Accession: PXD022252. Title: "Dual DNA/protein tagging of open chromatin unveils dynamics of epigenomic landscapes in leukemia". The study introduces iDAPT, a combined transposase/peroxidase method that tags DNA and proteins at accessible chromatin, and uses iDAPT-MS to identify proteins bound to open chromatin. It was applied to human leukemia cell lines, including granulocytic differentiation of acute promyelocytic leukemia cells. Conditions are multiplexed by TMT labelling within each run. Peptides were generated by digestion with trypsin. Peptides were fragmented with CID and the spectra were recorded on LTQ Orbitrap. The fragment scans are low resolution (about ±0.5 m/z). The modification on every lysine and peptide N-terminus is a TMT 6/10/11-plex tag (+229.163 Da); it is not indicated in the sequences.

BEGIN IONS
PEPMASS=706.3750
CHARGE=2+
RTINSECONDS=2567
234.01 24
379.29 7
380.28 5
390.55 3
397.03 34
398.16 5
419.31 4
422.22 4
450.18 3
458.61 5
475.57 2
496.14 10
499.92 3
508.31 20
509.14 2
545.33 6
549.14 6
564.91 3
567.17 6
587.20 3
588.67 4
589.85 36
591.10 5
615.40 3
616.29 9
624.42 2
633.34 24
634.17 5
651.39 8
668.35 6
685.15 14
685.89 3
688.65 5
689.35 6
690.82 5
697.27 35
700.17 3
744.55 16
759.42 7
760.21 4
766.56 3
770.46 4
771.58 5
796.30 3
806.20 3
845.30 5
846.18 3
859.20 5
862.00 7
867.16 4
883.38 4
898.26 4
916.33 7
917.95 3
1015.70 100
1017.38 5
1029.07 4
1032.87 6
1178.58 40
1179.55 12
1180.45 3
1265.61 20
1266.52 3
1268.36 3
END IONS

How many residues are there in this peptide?
A total of 12 residues.

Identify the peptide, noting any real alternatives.
- AMLAGATAVYSQ (prob. 0.99)

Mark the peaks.
y2 234.01, y3 397.03, y3 isotope 398.16, y4 496.14, b3 545.33, y5-H2O 549.14, y5 567.17, b4 616.29, y6 668.35, prec-H2O++ 697.27, b6 744.55, y8 796.30, b7 845.30, b7 isotope 846.18, b8 916.33, b9 1015.70, b10 1178.58, b10 isotope 1179.55, b11 1265.61, b11 isotope 1266.52

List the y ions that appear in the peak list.
y2, y3, y4, y5, y6 and y8.

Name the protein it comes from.
DNA repair protein RAD50 (RAD50, Q92878), residues 657 to 668.

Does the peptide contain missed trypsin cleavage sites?
There are none.